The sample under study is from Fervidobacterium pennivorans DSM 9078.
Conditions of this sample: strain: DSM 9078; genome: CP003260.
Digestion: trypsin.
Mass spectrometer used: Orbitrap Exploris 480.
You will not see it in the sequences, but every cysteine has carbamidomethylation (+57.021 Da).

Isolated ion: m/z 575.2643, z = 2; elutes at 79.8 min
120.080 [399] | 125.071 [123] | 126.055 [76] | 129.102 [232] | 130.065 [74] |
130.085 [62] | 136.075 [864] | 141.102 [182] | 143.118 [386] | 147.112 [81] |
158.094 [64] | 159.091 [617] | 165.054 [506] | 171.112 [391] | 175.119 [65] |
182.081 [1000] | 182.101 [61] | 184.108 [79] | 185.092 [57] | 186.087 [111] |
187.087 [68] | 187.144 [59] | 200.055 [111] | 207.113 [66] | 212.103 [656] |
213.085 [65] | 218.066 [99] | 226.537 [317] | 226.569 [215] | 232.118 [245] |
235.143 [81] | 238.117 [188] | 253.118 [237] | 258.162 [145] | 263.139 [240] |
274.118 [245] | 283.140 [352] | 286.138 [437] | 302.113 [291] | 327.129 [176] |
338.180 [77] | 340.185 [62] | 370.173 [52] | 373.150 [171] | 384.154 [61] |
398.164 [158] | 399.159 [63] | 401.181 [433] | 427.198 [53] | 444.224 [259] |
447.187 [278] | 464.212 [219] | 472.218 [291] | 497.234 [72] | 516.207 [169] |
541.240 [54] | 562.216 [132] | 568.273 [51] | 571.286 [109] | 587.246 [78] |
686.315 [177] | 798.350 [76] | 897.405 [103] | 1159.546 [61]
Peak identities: 182.081 y1+ | 253.118 y2+ | 464.212 y4+ | 171.112 b2+ | 286.138 b3+ | 472.218 b4+ | 571.286 b5+ | 686.315 b6+ | 897.405 b8+ | 447.187 y4-NH3+ | 562.216 y5-NH3+ | 143.118 a2+ | 444.224 a4+ | 158.094 NA-CO internal | 184.108 PN-CO internal | 185.092 DP-CO internal | 186.087 NA internal | 212.103 PN internal | 213.085 DP internal | 274.118 DW-CO internal | 283.140 PNA internal | 302.113 DW internal | 327.129 DPN internal | 373.150 ADW internal | 398.164 DPNA internal | 401.181 DWV internal | 516.207 DWVD internal | 136.075 Imm-Y | 159.091 Imm-W
Proposed sequence: VADWVDPNAY [confident]
PTMs: none; Molecular formula: C53H72N12O17; Error: +0.2 ppm; Bond coverage: 7 of 9; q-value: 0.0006; Observed mass: 1148.514 Da; Peptide ends: one end was not made by the enzyme